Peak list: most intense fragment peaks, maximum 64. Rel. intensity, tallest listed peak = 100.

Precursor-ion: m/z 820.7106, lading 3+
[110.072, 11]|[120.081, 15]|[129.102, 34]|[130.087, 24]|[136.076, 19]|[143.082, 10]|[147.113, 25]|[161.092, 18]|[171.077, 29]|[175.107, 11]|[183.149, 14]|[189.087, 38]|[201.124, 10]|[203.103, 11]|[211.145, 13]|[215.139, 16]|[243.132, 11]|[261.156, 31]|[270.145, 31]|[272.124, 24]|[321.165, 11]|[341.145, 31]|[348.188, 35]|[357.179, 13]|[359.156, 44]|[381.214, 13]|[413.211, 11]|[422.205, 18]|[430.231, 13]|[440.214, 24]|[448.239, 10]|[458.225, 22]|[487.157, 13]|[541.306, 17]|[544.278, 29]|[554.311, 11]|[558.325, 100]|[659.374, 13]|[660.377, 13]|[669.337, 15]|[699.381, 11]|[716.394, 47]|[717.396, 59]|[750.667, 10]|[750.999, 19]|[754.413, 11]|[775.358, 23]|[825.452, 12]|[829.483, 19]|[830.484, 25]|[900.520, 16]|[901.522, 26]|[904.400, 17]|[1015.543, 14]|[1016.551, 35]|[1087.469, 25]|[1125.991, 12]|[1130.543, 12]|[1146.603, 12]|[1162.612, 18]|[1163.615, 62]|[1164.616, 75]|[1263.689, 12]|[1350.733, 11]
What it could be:
- HGLFVDSESDLENLEGNDDINK	90%
Molecular formula: C103H158N28O42 | Theoretical neutral mass: 2459.1088 Da | Mass error: +0.5 ppm | Intensity explained: 16% | Neutral mass: 2459.110 Da
What each peak is: 110.072 = immonium H | 120.081 = immonium F | 129.102 = y(1)-H2O | 130.087 = y(1)-NH3 | 147.113 = y(1) | 261.156 = y(2) | 554.311 = b(5) | 669.337 = b(6) | 775.358 = y(7) | 904.400 = y(8) | 1087.469 = b(10)

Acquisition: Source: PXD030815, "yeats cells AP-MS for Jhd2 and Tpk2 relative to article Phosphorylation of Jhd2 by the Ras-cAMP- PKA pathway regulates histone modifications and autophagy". This sample is of Saccharomyces cerevisiae origin. Recorded for this sample: material: affinity-purified protein complexes from cell lysate; medium: YPD rich medium; time: grown to OD600 1.0; extract: anti-FLAG or IgG bead affinity purification, on-bead trypsin digest. The protease here was trypsin. Instrument used: Q Exactive HF. Fragmentation used: HCD.